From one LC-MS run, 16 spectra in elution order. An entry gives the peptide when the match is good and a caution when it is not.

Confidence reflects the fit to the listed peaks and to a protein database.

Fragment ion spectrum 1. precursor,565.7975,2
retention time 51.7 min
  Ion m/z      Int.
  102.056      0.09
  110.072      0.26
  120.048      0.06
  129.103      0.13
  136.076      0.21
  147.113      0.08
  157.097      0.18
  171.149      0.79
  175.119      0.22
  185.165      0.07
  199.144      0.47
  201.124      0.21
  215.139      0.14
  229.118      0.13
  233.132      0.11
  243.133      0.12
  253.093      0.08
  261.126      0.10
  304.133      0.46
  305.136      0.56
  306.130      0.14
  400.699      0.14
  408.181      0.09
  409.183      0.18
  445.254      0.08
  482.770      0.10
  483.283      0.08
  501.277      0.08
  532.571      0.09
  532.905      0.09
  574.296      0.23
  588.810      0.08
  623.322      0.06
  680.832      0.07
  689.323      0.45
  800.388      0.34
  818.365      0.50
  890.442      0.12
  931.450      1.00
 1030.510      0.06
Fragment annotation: 175.119 (y_1+), 445.254 (y_4+), 574.296 (y_5+), 689.323 (y_6+), 818.365 (y_7+), 931.450 (y_8+), 1030.510 (y_9+), 199.144 (b_2+), 171.149 (a_2+), 215.139 (internal LE-CO), 243.133 (internal LE), 102.056 (imm E)
Call: VVLEDEQAAR with an M+1 precursor
Match confidence: 99%
Bonds covered: 7 of 9
Protein's organism: Gallus gallus

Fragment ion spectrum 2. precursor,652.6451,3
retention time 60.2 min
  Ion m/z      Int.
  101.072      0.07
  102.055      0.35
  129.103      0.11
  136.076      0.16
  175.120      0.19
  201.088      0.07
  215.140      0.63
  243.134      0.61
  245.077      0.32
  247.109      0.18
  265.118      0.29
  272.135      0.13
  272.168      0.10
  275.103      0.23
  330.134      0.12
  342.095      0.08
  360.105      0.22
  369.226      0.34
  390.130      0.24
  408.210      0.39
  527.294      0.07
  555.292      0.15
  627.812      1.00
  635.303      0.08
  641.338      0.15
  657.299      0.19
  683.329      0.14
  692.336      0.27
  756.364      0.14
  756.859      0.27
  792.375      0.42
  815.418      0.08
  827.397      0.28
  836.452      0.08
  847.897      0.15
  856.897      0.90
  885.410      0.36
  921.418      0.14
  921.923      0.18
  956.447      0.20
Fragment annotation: 175.120 (y_1+), 272.168 (y_2+), 369.226 (y_3+), 527.294 (y_5+), 641.338 (y_6+), 827.397 (y_8+), 956.447 (y_9+), 272.135 (b_2+), 265.118 (b_4++), 657.299 (b_5+), 756.364 (b_6+), 885.410 (b_7+), 101.072 (imm Q), 102.055 (imm E)
Call: RDQEQVEIEGENSAPPR with an M+2 precursor
Match confidence: 90%
Bonds covered: 12 of 16
Protein's organism: Gallus gallus

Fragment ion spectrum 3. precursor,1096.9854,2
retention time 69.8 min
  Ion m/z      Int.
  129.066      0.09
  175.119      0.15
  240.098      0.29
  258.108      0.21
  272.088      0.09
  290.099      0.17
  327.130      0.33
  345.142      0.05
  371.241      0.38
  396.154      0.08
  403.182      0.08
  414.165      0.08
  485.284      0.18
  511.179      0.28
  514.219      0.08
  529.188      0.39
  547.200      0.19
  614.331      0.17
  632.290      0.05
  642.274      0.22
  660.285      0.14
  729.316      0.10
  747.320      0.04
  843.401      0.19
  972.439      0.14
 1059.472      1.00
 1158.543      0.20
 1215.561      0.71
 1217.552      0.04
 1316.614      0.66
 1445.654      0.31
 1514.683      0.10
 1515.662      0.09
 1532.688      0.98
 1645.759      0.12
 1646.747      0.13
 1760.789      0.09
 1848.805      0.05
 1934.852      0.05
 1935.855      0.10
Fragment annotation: 175.119 (y_1+), 371.241 (y_3+), 485.284 (y_4+), 614.331 (y_5+), 843.401 (y_7+), 972.439 (y_8+), 1059.472 (y_9+), 1158.543 (y_10+), 1215.561 (y_11+), 1316.614 (y_12+), 1445.654 (y_13+), 1532.688 (y_14+), 1645.759 (y_15+), 1760.789 (y_16+), 1934.852 (y_18+), 258.108 (b_2+), 345.142 (b_3+), 547.200 (b_5+), 660.285 (b_6+), 747.320 (b_7+), 1514.683 (y_14-H2O+), 1515.662 (y_14-NH3+), 240.098 (b_2-H2O+), 327.130 (b_3-H2O+), 414.165 (b_4-H2O+), 529.188 (b_5-H2O+), 642.274 (b_6-H2O+), 729.316 (b_7-H2O+), 632.290 (a_6+), 272.088 (internal SSD-H2O), 290.099 (internal SSD), 403.182 (internal SSDI), 1935.855 (y_18+ isotope)
Call: EQSSDISETGVSENDENPVR with an M+1 precursor
Match confidence: 99%
Bonds covered: 16 of 19
Protein's organism: Gallus gallus

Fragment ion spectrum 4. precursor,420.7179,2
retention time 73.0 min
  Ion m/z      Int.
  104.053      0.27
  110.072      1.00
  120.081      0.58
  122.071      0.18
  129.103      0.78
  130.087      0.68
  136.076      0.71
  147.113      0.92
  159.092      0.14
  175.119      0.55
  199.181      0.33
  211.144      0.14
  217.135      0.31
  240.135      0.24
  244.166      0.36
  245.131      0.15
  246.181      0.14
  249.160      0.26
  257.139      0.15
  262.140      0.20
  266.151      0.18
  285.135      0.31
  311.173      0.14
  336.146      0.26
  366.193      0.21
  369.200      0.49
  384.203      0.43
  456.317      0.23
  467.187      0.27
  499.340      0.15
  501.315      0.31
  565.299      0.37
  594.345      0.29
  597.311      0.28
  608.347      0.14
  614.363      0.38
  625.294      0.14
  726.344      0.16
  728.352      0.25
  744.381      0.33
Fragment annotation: 147.113 (y_1+), 246.181 (y_2+), 608.347 (y_6+), 467.187 (b_4+), 129.103 (y_1-H2O+), 130.087 (y_1-NH3+), 104.053 (imm M), 120.081 (imm F)
Call: TMFSGAVK
Match confidence: 35%
Not ruled out: MTFLSNK, 25%
Different peptides fit this precursor.

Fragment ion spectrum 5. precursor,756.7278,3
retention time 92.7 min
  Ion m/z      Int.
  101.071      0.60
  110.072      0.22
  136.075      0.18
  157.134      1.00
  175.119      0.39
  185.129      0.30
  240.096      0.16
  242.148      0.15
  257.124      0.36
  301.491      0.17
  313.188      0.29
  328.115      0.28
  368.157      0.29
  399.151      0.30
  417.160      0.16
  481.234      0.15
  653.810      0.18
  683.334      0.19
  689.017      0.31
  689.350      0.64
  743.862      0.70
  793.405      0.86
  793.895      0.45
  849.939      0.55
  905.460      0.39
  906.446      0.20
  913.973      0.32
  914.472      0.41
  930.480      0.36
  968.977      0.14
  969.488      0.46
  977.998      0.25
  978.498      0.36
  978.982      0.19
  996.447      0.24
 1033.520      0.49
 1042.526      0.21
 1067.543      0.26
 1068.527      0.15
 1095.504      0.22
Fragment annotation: 175.119 (y_1+), 930.480 (y_7+), 1067.543 (y_8+), 743.862 (y_11++), 849.939 (y_13++), 913.973 (y_14++), 977.998 (y_15++), 185.129 (b_2+), 313.188 (b_3+), 905.460 (y_14-NH3++), 969.488 (y_15-NH3++), 1033.520 (y_16-NH3++), 157.134 (a_2+), 242.148 (internal IQ), 257.124 (internal QQ), 101.071 (imm Q), 110.072 (imm H), 136.075 (imm Y), 914.472 (y_14++ isotope), 978.498 (y_15++ isotope)
Call: AIQQQLVYQQHHTQFLER with an M+1 precursor
Match confidence: 95%
Bonds covered: 8 of 17

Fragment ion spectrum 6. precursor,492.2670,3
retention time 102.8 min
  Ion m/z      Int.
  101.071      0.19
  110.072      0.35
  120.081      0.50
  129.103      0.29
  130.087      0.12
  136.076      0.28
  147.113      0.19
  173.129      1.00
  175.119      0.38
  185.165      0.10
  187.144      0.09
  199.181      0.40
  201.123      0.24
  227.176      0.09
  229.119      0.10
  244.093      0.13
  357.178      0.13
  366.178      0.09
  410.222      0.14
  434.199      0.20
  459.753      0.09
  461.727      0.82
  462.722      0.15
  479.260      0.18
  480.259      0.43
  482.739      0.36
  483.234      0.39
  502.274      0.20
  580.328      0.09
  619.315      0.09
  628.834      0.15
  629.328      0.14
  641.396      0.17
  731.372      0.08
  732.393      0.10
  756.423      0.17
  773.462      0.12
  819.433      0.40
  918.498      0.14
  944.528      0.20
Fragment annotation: 175.119 (y_1+), 434.199 (y_4+), 619.315 (y_5+), 732.393 (y_6+), 819.433 (y_7+), 410.222 (y_7++), 918.498 (y_8+), 459.753 (y_8++), 201.123 (b_2+), 628.834 (y_11-H2O++), 629.328 (y_11-NH3++), 173.129 (a_2+), 357.178 (internal IQD), 101.071 (imm Q)
Call: SIQDLVSLK(+57.02)GSDR
Match confidence: 75%

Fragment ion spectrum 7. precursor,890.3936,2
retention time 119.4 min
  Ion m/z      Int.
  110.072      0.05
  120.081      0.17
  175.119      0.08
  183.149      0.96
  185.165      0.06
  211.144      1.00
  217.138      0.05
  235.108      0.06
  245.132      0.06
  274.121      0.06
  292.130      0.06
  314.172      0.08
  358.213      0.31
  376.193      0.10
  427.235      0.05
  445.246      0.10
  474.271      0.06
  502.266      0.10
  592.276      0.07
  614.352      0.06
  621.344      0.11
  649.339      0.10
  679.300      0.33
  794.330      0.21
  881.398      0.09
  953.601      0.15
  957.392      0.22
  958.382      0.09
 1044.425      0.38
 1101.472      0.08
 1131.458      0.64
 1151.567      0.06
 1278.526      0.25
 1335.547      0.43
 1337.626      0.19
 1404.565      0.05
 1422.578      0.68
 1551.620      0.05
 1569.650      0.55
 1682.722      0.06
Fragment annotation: 175.119 (y_1+), 376.193 (y_3+), 592.276 (y_5+), 679.300 (y_6+), 794.330 (y_7+), 957.392 (y_8+), 1044.425 (y_9+), 1131.458 (y_10+), 1278.526 (y_11+), 1335.547 (y_12+), 1422.578 (y_13+), 1569.650 (y_14+), 1682.722 (y_15+), 211.144 (b_2+), 358.213 (b_3+), 445.246 (b_4+), 502.266 (b_5+), 649.339 (b_6+), 1404.565 (y_13-H2O+), 427.235 (b_4-H2O+), 183.149 (a_2+), 474.271 (a_5+), 621.344 (a_6+), 881.398 (precursor-H2O++), 235.108 (internal FS), 274.121 (internal FSG-H2O), 292.130 (internal FSG), 120.081 (imm F)
Call: PLFSGFSSYDSSENSR
Match confidence: 99%
Bonds covered: 13 of 15

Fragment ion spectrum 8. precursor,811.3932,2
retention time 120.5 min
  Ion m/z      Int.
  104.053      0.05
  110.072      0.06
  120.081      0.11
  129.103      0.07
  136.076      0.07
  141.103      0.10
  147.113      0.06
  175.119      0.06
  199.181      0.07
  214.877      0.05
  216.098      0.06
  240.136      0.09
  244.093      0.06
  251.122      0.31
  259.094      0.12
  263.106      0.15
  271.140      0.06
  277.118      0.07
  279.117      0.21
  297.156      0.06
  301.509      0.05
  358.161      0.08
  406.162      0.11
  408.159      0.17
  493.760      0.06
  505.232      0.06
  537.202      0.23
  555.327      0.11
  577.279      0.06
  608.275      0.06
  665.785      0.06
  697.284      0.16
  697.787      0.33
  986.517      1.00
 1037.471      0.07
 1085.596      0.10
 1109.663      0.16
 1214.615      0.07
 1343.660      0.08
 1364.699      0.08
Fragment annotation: 147.113 (y_1+), 577.279 (y_5+), 986.517 (y_9+), 493.760 (y_9++), 1085.596 (y_10+), 1214.615 (y_11+), 1343.660 (y_12+), 279.117 (b_2+), 408.159 (b_3+), 537.202 (b_4+), 129.103 (y_1-H2O+), 251.122 (a_2+), 259.094 (internal EE), 277.118 (internal FE), 297.156 (internal PAQ), 358.161 (internal EEV), 406.162 (internal FEE), 505.232 (internal FEEV), 104.053 (imm M), 120.081 (imm F)
Call: MFEEVPAQLTEAEK
Match confidence: 90%
Bonds covered: 6 of 13

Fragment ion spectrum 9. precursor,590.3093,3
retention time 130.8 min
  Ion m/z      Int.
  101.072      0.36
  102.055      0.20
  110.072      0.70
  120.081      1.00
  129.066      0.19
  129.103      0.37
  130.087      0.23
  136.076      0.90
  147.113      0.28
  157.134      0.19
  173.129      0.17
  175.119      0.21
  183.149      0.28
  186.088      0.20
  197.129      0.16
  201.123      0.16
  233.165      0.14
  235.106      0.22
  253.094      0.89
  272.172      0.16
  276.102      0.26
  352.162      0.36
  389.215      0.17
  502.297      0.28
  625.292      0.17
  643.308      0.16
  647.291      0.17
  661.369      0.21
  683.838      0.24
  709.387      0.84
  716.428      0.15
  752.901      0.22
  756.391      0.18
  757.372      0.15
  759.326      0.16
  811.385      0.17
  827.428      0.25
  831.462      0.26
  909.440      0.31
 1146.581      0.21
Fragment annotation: 175.119 (y_1+), 272.172 (y_2+), 811.385 (y_6+), 709.387 (y_12++), 253.094 (b_2+), 352.162 (b_3+), 683.838 (b_12-H2O++), 110.072 (imm H)
Call: DHVPPISLVC(+57.02)Q(+0.98)HIPR
Match confidence: 65%

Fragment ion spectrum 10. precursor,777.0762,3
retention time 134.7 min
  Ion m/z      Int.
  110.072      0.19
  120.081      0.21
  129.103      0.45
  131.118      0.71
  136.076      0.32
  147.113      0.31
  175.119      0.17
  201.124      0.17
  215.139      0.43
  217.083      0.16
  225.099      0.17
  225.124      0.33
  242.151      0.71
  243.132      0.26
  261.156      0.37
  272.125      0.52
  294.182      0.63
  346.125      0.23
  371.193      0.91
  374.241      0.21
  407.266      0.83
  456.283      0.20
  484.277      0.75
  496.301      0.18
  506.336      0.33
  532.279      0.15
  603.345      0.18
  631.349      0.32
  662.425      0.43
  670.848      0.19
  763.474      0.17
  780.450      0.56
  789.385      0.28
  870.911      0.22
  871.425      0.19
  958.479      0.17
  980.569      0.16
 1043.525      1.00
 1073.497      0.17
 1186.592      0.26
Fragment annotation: 175.119 (y_1+), 496.301 (y_4+), 780.450 (y_7+), 980.569 (y_9+), 243.132 (b_2+), 225.124 (b_2-H2O+), 215.139 (a_2+), 110.072 (imm H), 120.081 (imm F)
Call: LESFEERPFAAASIGQVHLAR with an M+1 precursor
Match confidence: 80%

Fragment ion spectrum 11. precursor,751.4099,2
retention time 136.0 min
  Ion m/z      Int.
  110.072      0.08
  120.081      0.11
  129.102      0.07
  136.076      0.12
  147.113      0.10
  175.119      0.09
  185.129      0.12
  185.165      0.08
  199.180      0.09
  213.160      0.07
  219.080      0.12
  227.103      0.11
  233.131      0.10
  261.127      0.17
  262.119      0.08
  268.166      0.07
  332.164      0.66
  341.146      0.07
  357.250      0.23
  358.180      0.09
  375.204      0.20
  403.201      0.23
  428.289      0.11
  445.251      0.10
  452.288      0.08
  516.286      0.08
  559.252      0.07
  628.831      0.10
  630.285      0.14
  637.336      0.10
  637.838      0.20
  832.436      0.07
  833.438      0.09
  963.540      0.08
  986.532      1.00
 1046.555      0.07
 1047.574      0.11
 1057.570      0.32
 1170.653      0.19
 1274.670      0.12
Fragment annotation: 147.113 (y_1+), 357.250 (y_3+), 428.289 (y_4+), 986.532 (y_9+), 1057.570 (y_10+), 1170.653 (y_11+), 185.129 (b_2+), 332.164 (b_3+), 445.251 (b_4+), 516.286 (b_5+), 129.102 (y_1-H2O+), 268.166 (b_3-CH4SO+), 452.288 (b_5-CH4SO+), 219.080 (internal AM(+15.99)), 233.131 (internal M(+15.99)L-CO), 261.127 (internal M(+15.99)L), 341.146 (internal PDQ), 403.201 (internal AM(+15.99)LA), 559.252 (internal PDQFA), 630.285 (internal PDQFAA), 120.081 (imm F)
Call: IAM(+15.99)LAPDQFAAPLK
Match confidence: 99%
Bonds covered: 7 of 13
Protein's organism: Gallus gallus

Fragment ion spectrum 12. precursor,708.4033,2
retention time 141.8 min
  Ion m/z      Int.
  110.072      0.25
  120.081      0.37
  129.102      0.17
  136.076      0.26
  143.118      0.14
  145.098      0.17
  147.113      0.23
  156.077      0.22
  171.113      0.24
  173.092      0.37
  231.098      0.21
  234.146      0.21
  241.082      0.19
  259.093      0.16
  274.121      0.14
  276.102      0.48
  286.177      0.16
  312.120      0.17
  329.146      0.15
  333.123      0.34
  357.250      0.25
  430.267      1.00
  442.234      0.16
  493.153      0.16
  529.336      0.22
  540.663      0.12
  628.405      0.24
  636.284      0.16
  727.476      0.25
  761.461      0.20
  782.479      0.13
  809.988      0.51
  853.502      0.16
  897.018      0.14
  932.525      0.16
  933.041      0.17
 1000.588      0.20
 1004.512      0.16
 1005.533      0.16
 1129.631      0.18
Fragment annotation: 147.113 (y_1+), 234.146 (y_2+), 430.267 (y_4+), 529.336 (y_5+), 628.405 (y_6+), 727.476 (y_7+), 1000.588 (y_9+), 1129.631 (y_10+), 173.092 (b_2+), 286.177 (b_3+), 129.102 (y_1-H2O+), 145.098 (a_2+)
Call: TAIEC(+57.02)LVVVPVSK with an M+1 precursor
Match confidence: 99%
Bonds covered: 9 of 12
Protein's organism: Gallus gallus

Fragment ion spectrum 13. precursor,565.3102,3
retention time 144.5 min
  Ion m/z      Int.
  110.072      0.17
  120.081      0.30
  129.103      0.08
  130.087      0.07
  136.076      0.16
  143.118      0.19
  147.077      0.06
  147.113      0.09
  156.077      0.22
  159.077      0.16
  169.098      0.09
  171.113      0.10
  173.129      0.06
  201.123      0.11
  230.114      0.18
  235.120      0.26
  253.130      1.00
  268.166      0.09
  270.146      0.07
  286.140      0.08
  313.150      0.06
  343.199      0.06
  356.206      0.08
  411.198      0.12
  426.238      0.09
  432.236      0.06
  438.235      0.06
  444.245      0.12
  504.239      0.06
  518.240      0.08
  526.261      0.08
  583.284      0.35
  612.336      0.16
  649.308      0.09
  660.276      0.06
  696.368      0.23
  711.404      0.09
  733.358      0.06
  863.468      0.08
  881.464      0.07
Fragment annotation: 156.077 (y_1+), 253.130 (y_2+), 526.261 (y_5+), 583.284 (y_6+), 696.368 (y_7+), 159.077 (b_2+), 230.114 (b_3+), 343.199 (b_4+), 444.245 (b_5+), 612.336 (b_7+), 711.404 (b_8+), 235.120 (y_2-H2O+), 426.238 (b_5-H2O+), 143.118 (internal AV-CO), 169.098 (internal PA), 171.113 (internal AV), 173.129 (internal TV-CO), 201.123 (internal TV), 268.166 (internal PAV), 270.146 (internal TPA), 110.072 (imm H)
Call: TGALTPAVSTVIGSSVPH
Match confidence: 99%
Bonds covered: 11 of 17
Protein's organism: Gallus gallus

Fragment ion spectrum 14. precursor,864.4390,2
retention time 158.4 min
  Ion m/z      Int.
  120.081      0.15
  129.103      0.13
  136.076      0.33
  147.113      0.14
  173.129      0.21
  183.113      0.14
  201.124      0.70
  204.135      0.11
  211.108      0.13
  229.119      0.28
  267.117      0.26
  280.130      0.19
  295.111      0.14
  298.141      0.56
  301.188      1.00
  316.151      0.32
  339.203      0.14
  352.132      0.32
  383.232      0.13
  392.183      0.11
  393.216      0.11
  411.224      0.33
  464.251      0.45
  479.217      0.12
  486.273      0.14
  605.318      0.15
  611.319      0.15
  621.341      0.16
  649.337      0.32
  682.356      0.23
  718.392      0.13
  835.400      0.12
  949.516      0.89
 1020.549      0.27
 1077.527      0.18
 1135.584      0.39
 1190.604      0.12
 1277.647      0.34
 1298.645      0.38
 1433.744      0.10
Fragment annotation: 147.113 (y_1+), 204.135 (y_2+), 301.188 (y_3+), 464.251 (y_4+), 611.319 (y_5+), 682.356 (y_6+), 949.516 (y_9+), 1020.549 (y_10+), 1135.584 (y_11+), 1298.645 (y_12+), 229.119 (b_2+), 316.151 (b_3+), 129.103 (y_1-H2O+), 211.108 (b_2-H2O+), 298.141 (b_3-H2O+), 411.224 (b_4-H2O+), 201.124 (a_2+), 339.203 (internal APGI), 392.183 (internal LYD), 479.217 (internal SLYD), 486.273 (internal PGIAF), 649.337 (internal PGIAFY), 120.081 (imm F), 136.076 (imm Y)
Call: EVSLYDAPGIAFYPGK with an M+1 precursor
Match confidence: 99%
Bonds covered: 12 of 15
Protein's organism: Gallus gallus

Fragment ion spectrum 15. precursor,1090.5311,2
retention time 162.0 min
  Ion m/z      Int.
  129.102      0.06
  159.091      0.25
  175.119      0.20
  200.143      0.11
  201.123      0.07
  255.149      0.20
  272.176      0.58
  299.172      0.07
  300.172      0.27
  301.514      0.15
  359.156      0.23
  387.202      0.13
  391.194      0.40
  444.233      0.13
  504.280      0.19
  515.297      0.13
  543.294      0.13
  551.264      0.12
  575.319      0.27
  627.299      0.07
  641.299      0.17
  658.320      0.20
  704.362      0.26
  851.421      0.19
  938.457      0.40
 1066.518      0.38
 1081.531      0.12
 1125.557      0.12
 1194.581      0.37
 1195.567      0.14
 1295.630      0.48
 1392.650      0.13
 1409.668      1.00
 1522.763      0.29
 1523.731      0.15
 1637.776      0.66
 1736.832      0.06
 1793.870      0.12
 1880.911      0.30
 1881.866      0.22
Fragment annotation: 175.119 (y_1+), 391.194 (y_3+), 504.280 (y_4+), 575.319 (y_5+), 704.362 (y_6+), 851.421 (y_7+), 938.457 (y_8+), 1066.518 (y_9+), 1194.581 (y_10+), 1295.630 (y_11+), 1409.668 (y_12+), 1522.763 (y_13+), 1637.776 (y_14+), 1736.832 (y_15+), 1793.870 (y_16+), 1880.911 (y_17+), 300.172 (b_2+), 387.202 (b_3+), 444.233 (b_4+), 543.294 (b_5+), 658.320 (b_6+), 1392.650 (y_12-NH3+), 272.176 (a_2+), 515.297 (a_5+), 1081.531 (precursor-H2O++), 201.123 (internal LS), 359.156 (internal SGVD), 159.091 (imm W)
Call: WLSGVDINTQQSFEALSER
Match confidence: 99%
Bonds covered: 16 of 18

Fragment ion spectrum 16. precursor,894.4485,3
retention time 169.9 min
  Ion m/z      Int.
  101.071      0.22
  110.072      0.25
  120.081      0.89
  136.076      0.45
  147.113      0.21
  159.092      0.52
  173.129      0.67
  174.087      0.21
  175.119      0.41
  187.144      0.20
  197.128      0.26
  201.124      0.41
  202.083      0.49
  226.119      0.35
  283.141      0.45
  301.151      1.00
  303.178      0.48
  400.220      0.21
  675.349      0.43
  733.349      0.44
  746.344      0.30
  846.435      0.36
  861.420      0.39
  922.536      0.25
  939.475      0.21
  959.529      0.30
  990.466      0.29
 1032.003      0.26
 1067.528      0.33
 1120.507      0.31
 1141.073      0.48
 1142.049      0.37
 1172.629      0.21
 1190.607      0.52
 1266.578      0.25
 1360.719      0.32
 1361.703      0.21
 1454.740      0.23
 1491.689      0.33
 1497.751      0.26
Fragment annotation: 175.119 (y_1+), 303.178 (y_2+), 733.349 (y_6+), 846.435 (y_7+), 959.529 (y_8+), 1172.629 (y_10+), 1360.719 (y_12+), 1032.003 (y_18++), 1067.528 (y_19++), 1141.073 (y_20++), 1190.607 (y_21++), 202.083 (b_2+), 301.151 (b_3+), 400.220 (b_4+), 861.420 (b_16++), 283.141 (b_3-H2O+), 1491.689 (b_14-NH3+), 746.344 (b_14-NH3++), 174.087 (a_2+), 173.129 (internal LS-CO), 201.124 (internal LS), 101.071 (imm Q), 110.072 (imm H), 120.081 (imm F), 136.076 (imm Y)
Call: NSVVFAYESSVHSTNVLLSLDDQR with an M+1 precursor
Match confidence: 99%
Bonds covered: 12 of 23
Protein's organism: Gallus gallus

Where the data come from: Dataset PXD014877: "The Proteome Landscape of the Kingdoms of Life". Sample details: organism: Gallus gallus; fraction: high-pH fraction 7. Digestion protease: trypsin. Instrument: Q Exactive; fragmentation: HCD.